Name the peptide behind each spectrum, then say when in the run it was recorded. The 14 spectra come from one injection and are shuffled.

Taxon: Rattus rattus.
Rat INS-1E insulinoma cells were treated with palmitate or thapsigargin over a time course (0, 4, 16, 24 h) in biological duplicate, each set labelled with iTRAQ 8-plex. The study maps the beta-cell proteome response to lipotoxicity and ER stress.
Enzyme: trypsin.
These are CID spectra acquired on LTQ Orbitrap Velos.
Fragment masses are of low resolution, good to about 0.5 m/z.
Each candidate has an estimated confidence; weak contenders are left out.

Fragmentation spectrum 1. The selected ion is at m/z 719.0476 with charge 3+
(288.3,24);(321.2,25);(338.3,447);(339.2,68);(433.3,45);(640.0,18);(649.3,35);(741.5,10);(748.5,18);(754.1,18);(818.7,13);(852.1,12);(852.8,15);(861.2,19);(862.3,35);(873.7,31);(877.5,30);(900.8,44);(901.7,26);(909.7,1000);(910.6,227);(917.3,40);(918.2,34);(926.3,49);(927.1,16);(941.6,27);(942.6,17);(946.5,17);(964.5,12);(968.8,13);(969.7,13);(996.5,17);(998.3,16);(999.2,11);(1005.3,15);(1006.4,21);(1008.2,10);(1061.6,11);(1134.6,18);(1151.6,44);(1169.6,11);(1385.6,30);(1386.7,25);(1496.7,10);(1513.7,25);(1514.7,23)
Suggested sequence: [+304.2054]-QSEVESIQEVLRDYR
Certainty: secure
Alternative assignments: none close
Fragment matches: 321.2: y2-NH3; 338.3: y2; 433.3: b1; 649.3: b3; 862.3: y14(2+); 877.5: b5; 909.7: b13(2+)
tR = 72.2 min

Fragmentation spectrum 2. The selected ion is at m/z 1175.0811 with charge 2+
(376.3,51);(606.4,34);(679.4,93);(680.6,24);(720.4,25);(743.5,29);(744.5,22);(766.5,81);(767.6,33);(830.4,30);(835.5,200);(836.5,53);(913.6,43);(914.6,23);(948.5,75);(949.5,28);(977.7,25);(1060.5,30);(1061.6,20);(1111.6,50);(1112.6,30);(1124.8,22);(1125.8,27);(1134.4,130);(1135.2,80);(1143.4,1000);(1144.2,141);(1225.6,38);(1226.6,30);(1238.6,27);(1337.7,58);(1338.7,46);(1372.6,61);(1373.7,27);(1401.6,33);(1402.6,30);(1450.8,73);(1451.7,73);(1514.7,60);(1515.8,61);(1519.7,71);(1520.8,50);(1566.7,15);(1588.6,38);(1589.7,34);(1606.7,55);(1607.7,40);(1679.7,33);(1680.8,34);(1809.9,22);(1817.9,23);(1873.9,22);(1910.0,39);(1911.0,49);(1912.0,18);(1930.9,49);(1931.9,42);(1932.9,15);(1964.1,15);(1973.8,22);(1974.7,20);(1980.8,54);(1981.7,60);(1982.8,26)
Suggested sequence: [+304.2054]-ATENDIYNFFSPLNPM[+15.9949]R
Certainty: secure
Alternative assignments: none close
Fragment matches: 376.3: b1; 606.4: b3; 720.4: b4; 743.5: y6; 830.4: y7; 835.5: b5; 836.5: b5 13C; 948.5: b6; 949.5: b6 13C; 1111.6: b7; 1112.6: b7 13C; 1225.6: b8; 1226.6: b8 13C; 1238.6: y10; 1372.6: b9; 1373.7: b9 13C; 1401.6: y11; 1402.6: y11 13C; 1514.7: y12; 1515.8: y12 13C; 1519.7: b10; 1520.8: b10 13C; 1606.7: b11; 1607.7: b11 13C; 1930.9: b14; 1931.9: b14 13C; 1973.8: y16; 1974.7: y16 13C
tR = 80.4 min

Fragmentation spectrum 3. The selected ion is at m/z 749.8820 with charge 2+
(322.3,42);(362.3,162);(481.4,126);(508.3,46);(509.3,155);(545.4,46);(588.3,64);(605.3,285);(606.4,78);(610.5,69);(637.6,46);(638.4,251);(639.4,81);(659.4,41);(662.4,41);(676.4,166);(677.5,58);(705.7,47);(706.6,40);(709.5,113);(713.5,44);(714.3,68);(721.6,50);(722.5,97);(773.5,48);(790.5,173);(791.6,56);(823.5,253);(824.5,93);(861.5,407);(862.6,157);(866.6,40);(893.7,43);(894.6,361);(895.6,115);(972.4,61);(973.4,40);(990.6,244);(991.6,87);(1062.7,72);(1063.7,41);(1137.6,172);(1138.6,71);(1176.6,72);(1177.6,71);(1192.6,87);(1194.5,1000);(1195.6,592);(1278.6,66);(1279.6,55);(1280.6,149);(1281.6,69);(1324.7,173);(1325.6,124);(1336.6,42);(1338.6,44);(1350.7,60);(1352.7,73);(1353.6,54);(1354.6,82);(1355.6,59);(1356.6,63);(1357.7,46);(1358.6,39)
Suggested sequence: [+304.2054]-GFEANAPAFDR
Certainty: secure
Alternative assignments: none close
Fragment matches: 362.3: b1; 481.4: a2; 508.3: y4; 509.3: b2; 588.3: y5-NH3; 605.3: y5; 606.4: y5 13C; 610.5: a3; 638.4: b3; 639.4: b3 13C; 659.4: y6-NH3; 676.4: y6; 677.5: y6 13C; 709.5: b4; 773.5: y7-NH3; 790.5: y7; 791.6: y7 13C; 823.5: b5; 824.5: b5 13C; 861.5: y8; 862.6: y8 13C; 866.6: a6; 894.6: b6; 895.6: b6 13C; 990.6: y9; 1062.7: b8; 1063.7: b8 13C; 1137.6: y10; 1138.6: y10 13C; 1192.6: b9-NH3; 1324.7: b10; 1325.6: b10 13C
tR = 52.1 min

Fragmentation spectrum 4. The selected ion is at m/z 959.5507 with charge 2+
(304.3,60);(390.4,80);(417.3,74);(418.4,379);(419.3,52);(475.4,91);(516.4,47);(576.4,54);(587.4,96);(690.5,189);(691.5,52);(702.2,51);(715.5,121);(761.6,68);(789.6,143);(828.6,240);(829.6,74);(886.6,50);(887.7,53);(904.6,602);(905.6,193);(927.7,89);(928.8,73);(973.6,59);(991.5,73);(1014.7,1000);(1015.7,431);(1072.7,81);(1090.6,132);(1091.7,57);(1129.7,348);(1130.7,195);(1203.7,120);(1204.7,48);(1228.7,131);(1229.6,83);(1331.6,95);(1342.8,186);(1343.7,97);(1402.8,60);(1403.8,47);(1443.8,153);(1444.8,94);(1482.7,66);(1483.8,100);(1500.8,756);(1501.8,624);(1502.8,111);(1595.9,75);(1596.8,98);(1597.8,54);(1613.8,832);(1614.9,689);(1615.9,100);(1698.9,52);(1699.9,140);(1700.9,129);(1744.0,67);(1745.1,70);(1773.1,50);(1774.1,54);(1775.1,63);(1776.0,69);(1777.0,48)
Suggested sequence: [+304.2054]-LGTNVDSVLQAVIER
Certainty: secure
Alternative assignments: none close
Fragment matches: 304.3: y2; 390.4: a1; 417.3: y3; 418.4: b1; 419.3: b1 13C; 475.4: b2; 516.4: y4; 576.4: b3; 587.4: y5; 690.5: b4; 691.5: b4 13C; 715.5: y6; 761.6: a5; 789.6: b5; 828.6: y7; 829.6: y7 13C; 886.6: b6-H2O; 904.6: b6; 905.6: b6 13C; 927.7: y8; 973.6: b7-H2O; 991.5: b7; 1014.7: y9; 1015.7: y9 13C; 1072.7: b8-H2O; 1090.6: b8; 1091.7: b8 13C; 1129.7: y10; 1130.7: y10 13C; 1203.7: b9; 1204.7: b9 13C; 1228.7: y11; 1229.6: y11 13C; 1342.8: y12; 1343.7: y12 13C; 1402.8: b11; 1403.8: b11 13C; 1443.8: y13; 1444.8: y13 13C; 1482.7: y14-H2O; 1483.8: y14-NH3 or b12-H2O; 1500.8: y14; 1744.0: b14; 1745.1: b14 13C
tR = 84.2 min

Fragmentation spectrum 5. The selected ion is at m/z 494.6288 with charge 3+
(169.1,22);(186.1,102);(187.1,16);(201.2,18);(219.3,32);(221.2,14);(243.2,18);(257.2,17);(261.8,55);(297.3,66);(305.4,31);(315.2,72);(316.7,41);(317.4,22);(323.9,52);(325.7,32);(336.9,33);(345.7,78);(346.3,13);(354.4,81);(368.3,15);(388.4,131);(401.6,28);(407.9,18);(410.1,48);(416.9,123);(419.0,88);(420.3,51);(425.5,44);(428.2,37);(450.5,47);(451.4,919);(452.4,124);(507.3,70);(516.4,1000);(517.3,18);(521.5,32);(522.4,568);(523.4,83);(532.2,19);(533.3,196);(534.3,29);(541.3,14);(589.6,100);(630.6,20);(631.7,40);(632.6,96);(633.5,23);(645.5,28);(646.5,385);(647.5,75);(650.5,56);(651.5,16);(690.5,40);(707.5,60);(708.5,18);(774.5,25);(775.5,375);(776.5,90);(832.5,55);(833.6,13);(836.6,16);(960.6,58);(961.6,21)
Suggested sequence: [+304.2054]-DLLEGQAK[+304.2054]
Certainty: secure
Alternative assignments: none close
Fragment matches: 261.8: y2(2+); 325.7: y3(2+); 354.4: y4(2+); 388.4: b4(2+); 416.9: b5(2+); 419.0: y5(2+); 420.3: b1; 451.4: y1; 452.4: y1 13C; 507.3: b7-H2O(2+); 516.4: b7(2+); 522.4: y2; 523.4: y2 13C; 533.3: b2; 534.3: b2 13C; 646.5: b3; 647.5: b3 13C; 650.5: y3; 651.5: y3 13C; 690.5: y4-NH3; 707.5: y4; 708.5: y4 13C; 775.5: b4; 776.5: b4 13C; 832.5: b5; 833.6: b5 13C; 836.6: y5; 960.6: b6; 961.6: b6 13C
tR = 43.7 min

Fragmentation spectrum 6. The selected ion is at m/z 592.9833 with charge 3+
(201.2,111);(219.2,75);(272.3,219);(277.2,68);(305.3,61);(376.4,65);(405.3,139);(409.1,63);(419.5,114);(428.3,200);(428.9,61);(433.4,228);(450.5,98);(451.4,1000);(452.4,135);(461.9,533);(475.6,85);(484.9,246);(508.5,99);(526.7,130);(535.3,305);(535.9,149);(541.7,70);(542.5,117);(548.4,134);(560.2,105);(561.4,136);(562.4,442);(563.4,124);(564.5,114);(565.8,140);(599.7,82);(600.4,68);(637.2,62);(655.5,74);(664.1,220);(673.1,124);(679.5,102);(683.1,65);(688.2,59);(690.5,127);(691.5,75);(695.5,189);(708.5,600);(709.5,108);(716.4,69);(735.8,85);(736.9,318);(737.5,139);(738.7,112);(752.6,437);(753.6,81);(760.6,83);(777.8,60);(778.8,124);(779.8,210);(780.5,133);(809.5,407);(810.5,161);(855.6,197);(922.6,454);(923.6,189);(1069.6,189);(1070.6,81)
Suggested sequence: [+304.2054]-QDFNLM[+15.9949]EQK[+304.2054]
Certainty: secure
Alternative assignments: none close
Fragment matches: 405.3: b4(2+) or a1; 419.5: y4-H2O(2+); 428.3: y4(2+); 433.4: b1; 451.4: y1; 452.4: y1 13C; 461.9: b5(2+); 484.9: y5(2+); 535.3: b6(2+); 548.4: b2; 562.4: y2-NH3; 563.4: y2-NH3 13C; 664.1: b8(2+) or y8-H2O(2+); 673.1: y8(2+); 690.5: y3-H2O; 695.5: b3; 708.5: y3; 709.5: y3 13C; 809.5: b4; 810.5: b4 13C; 855.6: y4; 922.6: b5; 923.6: b5 13C; 1069.6: b6; 1070.6: b6 13C
tR = 45.3 min

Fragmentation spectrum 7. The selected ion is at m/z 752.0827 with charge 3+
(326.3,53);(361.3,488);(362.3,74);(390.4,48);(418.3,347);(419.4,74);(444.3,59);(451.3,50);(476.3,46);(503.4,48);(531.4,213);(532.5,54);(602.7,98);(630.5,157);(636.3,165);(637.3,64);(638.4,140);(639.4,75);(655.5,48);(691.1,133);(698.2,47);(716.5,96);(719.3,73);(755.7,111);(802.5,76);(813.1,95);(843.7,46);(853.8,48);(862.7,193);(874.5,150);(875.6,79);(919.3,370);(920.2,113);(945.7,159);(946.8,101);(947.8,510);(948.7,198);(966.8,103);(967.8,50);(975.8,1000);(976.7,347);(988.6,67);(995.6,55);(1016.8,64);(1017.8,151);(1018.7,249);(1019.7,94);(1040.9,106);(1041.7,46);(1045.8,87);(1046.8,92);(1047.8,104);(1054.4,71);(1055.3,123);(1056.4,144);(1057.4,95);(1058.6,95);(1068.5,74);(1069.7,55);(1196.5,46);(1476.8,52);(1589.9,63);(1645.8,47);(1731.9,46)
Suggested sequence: [+304.2054]-LLVDEAIQK[+304.2054]C[+57.0215]DGER
Certainty: secure
Alternative assignments: none close
Fragment matches: 361.3: y3; 362.3: y3 13C; 390.4: a1; 418.3: b1; 419.4: b1 13C; 476.3: y4; 503.4: a2; 531.4: b2; 532.5: b2 13C; 630.5: b3; 636.3: y5; 637.3: y5 13C; 655.5: y8(2+); 691.1: y9(2+); 755.7: y10(2+); 813.1: y11(2+); 862.7: y12(2+); 874.5: b5; 875.6: b5 13C; 919.3: y13(2+); 945.7: b6; 946.8: b6 13C; 947.8: b11(2+); 975.8: b12(2+); 1040.9: b13(2+); 1058.6: b7; 1068.5: y6; 1069.7: y6 13C; 1196.5: y7
tR = 60.3 min

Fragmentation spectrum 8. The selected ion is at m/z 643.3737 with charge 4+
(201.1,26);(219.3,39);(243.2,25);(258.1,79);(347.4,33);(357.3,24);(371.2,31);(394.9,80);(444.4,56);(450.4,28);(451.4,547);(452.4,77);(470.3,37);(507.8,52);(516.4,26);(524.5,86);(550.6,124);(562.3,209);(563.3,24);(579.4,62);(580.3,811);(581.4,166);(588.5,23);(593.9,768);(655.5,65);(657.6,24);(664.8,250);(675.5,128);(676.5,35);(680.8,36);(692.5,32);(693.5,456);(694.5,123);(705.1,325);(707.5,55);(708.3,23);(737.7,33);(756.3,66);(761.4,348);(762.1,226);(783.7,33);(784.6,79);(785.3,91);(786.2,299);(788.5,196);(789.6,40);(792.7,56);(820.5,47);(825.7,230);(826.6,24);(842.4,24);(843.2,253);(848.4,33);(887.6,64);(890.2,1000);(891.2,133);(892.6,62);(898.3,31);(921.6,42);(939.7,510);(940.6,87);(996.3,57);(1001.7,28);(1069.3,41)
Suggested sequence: [+304.2054]-K[+304.2054]QEEADVIQEVLEK[+304.2054]
Certainty: secure
Alternative assignments: none close
Fragment matches: 451.4: y1; 452.4: y1 13C; 562.3: b4(2+) or y2-H2O; 580.3: y2; 581.4: y2 13C; 675.5: y3-H2O; 693.5: y3; 694.5: y3 13C; 705.1: b7(2+); 737.7: b1; 761.4: b8(2+); 792.7: y4; 825.7: b9(2+); 890.2: b10(2+); 921.6: y5; 939.7: b11(2+); 996.3: b12(2+)
tR = 70.1 min

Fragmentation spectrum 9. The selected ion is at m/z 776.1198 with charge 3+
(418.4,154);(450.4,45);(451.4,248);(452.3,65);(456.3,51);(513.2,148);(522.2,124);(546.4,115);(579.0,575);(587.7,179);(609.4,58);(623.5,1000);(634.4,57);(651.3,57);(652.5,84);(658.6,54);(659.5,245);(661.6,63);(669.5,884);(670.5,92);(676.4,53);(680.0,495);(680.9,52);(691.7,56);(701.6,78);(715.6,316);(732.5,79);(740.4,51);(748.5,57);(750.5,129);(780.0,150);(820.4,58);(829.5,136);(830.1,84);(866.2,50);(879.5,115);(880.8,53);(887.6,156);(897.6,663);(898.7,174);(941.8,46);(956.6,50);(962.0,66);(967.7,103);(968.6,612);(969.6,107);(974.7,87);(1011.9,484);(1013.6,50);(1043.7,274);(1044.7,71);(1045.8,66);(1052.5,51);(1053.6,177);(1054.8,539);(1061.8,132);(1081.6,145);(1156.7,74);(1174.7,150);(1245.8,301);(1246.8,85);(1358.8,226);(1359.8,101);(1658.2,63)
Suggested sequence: [+304.2054]-LLHQTALAAFSDFK[+304.2054]R
Certainty: secure
Alternative assignments: none close
Fragment matches: 418.4: b1; 579.0: y7-H2O(2+); 587.7: y7(2+); 623.5: y8(2+); 680.0: y9(2+); 715.6: y10(2+); 830.1: y12(2+); 897.6: b5; 956.6: y5; 968.6: b6; 969.6: b6 13C; 1081.6: b7; 1156.7: y7-H2O; 1174.7: y7; 1245.8: y8; 1246.8: y8 13C; 1358.8: y9; 1359.8: y9 13C
tR = 97.0 min

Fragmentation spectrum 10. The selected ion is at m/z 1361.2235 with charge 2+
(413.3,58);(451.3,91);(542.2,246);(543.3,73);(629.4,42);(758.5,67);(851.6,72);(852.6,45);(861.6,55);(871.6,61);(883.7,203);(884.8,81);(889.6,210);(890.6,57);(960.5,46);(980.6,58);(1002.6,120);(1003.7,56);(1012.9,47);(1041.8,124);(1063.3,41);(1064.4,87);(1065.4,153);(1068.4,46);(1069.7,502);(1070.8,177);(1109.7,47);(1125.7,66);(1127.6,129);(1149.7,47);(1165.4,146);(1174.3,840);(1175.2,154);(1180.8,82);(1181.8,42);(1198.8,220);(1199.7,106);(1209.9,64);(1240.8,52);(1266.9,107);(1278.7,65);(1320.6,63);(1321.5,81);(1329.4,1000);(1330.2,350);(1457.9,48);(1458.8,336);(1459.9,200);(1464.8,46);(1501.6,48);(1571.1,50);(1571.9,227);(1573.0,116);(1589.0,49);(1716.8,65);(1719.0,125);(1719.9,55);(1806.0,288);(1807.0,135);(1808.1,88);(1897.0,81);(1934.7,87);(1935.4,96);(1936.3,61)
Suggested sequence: [+42.0106]-M[+15.9949]NAPPAFESFLLFEGEK[+304.2054]K[+304.2054]
Certainty: secure
Alternative assignments: none close
Fragment matches: 451.3: y1; 883.7: y2; 884.8: y2 13C; 1041.8: y12(2+); 1069.7: y4; 1070.8: y4 13C; 1125.7: y14(2+); 1174.3: y15(2+); 1180.8: y5-H2O; 1181.8: y5-H2O 13C; 1198.8: y5; 1199.7: y5 13C; 1209.9: y16(2+); 1266.9: y17(2+); 1458.8: y7; 1459.9: y7 13C; 1571.9: y8; 1573.0: y8 13C; 1719.0: y9; 1719.9: y9 13C; 1806.0: y10; 1807.0: y10 13C
tR = 82.4 min

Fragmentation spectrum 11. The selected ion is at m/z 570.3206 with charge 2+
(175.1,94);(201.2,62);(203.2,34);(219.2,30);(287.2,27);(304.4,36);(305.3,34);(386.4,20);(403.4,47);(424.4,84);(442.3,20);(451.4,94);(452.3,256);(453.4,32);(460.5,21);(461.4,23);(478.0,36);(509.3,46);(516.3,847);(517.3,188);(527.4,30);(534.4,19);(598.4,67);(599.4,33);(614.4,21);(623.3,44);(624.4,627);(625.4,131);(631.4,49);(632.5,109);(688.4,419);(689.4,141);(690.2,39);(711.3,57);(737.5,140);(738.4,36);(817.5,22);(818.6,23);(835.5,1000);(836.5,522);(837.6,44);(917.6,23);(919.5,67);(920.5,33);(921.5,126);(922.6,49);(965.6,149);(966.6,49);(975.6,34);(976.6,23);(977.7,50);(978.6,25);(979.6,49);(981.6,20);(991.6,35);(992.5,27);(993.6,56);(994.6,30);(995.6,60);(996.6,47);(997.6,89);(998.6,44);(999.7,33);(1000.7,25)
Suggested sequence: [+304.2054]-FGDIVER
Certainty: secure
Alternative assignments: none close
Fragment matches: 175.1: y1; 287.2: y2-NH3; 403.4: y3; 424.4: a1; 452.3: b1; 453.4: b1 13C; 509.3: b2; 516.3: y4; 517.3: y4 13C; 614.4: y5-NH3; 624.4: b3; 625.4: b3 13C; 631.4: y5; 688.4: y6; 689.4: y6 13C; 737.5: b4; 738.4: b4 13C; 818.6: b5-H2O; 965.6: b6; 966.6: b6 13C
tR = 54.8 min

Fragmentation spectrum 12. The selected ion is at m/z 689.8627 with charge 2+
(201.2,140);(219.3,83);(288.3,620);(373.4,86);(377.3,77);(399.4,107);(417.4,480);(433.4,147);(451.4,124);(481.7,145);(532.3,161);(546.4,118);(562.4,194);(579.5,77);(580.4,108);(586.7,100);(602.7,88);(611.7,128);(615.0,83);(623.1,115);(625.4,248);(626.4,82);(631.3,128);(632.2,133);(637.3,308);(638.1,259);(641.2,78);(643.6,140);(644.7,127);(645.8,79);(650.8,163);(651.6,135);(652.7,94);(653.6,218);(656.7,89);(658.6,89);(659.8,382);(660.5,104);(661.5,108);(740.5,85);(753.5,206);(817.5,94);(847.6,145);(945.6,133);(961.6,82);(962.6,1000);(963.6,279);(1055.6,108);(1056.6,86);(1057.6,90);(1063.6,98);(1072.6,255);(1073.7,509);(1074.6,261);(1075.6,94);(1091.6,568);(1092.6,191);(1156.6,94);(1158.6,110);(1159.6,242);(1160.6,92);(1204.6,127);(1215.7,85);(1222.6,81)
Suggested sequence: [+304.2054]-QEREDELR
Certainty: secure
Alternative assignments: none close
Fragment matches: 288.3: y2; 417.4: y3; 433.4: b1; 532.3: y4; 562.4: b2; 661.5: y5; 817.5: y6; 847.6: b4; 945.6: b5-NH3; 962.6: b5; 963.6: b5 13C; 1063.6: a6; 1073.7: b6-H2O; 1074.6: b6-H2O 13C; 1091.6: b6; 1092.6: b6 13C; 1204.6: b7
tR = 10.9 min

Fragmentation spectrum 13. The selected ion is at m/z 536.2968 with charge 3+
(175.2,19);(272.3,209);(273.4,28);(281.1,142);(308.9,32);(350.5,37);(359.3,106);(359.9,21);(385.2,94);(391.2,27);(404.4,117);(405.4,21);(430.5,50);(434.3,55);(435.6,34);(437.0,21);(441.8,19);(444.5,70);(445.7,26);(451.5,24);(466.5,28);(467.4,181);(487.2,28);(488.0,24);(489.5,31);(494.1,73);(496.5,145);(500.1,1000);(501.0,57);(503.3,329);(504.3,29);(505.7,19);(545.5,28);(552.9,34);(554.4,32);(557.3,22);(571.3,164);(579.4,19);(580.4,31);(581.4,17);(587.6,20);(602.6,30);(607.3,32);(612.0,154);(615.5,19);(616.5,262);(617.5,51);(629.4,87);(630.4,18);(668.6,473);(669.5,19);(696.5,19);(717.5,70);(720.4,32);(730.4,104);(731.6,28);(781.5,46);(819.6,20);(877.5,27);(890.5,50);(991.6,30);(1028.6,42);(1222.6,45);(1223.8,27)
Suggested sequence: [+304.2054]-VVITC[+57.0215]TEDLPR
Certainty: secure
Alternative assignments: none close
Fragment matches: 175.2: y1; 272.3: y2; 359.3: b4(2+); 385.2: y3; 404.4: b1; 405.4: b1 13C; 496.5: y8(2+); 500.1: y4; 501.0: y4 13C; 503.3: b2; 504.3: b2 13C; 545.5: b7-H2O(2+); 552.9: y9(2+); 554.4: b7(2+); 612.0: b8(2+); 616.5: b3; 617.5: b3 13C; 629.4: y5; 630.4: y5 13C; 668.6: b9(2+); 717.5: b4; 730.4: y6; 731.6: y6 13C; 877.5: b5; 890.5: y7; 991.6: y8; 1222.6: b8; 1223.8: b8 13C
tR = 58.6 min

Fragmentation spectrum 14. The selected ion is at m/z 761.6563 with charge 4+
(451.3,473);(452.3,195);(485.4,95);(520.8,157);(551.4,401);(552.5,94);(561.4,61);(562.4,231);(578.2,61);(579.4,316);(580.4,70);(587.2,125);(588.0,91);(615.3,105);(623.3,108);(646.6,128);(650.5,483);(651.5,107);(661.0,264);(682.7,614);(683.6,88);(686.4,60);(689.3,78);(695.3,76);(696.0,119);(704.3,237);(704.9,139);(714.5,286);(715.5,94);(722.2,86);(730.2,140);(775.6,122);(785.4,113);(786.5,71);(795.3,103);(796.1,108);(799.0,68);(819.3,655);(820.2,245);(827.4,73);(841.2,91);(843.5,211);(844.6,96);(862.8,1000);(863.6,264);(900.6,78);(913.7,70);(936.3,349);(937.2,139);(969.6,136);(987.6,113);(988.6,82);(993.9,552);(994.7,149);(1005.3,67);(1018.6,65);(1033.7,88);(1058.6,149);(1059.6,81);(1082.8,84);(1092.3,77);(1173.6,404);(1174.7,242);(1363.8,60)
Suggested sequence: [+304.2054]-FVYEGSADFSC[+57.0215]LPTFGVIVAQK[+304.2054]
Certainty: secure
Alternative assignments: none close
Fragment matches: 451.3: y1; 551.4: b2; 552.5: b2 13C; 561.4: y2-H2O; 562.4: y2-NH3; 579.4: y2; 580.4: y2 13C; 650.5: y3; 651.5: y3 13C; 661.0: b9(2+); 682.7: y10(2+); 686.4: a3; 714.5: b3; 715.5: b3 13C; 775.6: b11-H2O(2+); 819.3: y12(2+); 841.2: b12(2+); 843.5: b4; 862.8: y13(2+); 900.6: b5; 936.3: y14(2+); 969.6: b6-H2O; 987.6: b6; 988.6: b6 13C; 993.9: y15(2+); 1018.6: y7; 1058.6: b7; 1059.6: b7 13C; 1082.8: b17-H2O(2+); 1092.3: y18-H2O(2+); 1173.6: b8; 1174.7: b8 13C; 1363.8: y10
tR = 84.8 min